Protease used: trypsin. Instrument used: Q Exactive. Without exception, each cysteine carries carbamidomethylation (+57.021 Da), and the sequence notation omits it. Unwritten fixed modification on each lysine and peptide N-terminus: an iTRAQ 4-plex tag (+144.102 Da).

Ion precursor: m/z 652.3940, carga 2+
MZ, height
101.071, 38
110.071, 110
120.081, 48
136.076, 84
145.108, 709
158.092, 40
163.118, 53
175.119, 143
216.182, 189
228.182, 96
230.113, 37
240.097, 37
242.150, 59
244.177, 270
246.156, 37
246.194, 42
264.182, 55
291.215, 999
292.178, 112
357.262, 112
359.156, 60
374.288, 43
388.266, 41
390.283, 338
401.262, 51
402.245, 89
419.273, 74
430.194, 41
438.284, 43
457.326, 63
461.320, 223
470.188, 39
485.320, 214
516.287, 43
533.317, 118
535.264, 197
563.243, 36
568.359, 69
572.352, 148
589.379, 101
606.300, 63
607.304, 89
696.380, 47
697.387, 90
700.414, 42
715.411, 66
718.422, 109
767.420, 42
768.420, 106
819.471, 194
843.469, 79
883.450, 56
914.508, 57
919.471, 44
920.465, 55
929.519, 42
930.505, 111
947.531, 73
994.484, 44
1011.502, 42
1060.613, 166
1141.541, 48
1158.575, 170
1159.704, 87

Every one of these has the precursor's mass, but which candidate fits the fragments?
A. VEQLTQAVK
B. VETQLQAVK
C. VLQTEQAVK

The peptide is VLQTEQAVK (C).

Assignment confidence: confident, 99%
Peak annotations: imm Q = 101.071 | intact tag = 145.108 | a1 = 216.182 | int(QT) = 230.113 | int(LQ) = 242.150 | b1 = 244.177 | y1 = 291.215 | b2 = 357.262 | int(QTE) = 359.156 | y2 = 390.283 | int(TEQA) = 430.194 | a3 = 457.326 | y3 = 461.320 | b3 = 485.320 | b4-H2O = 568.359 | y4-NH3 = 572.352 | y4 = 589.379 | y5-H2O = 700.414 | b5 = 715.411 | y5 = 718.422 | y6 = 819.471 | b6 = 843.469 | b7 = 914.508 | y7-H2O = 929.519 | y7-NH3 = 930.505 | y7 = 947.531 | y8 = 1060.613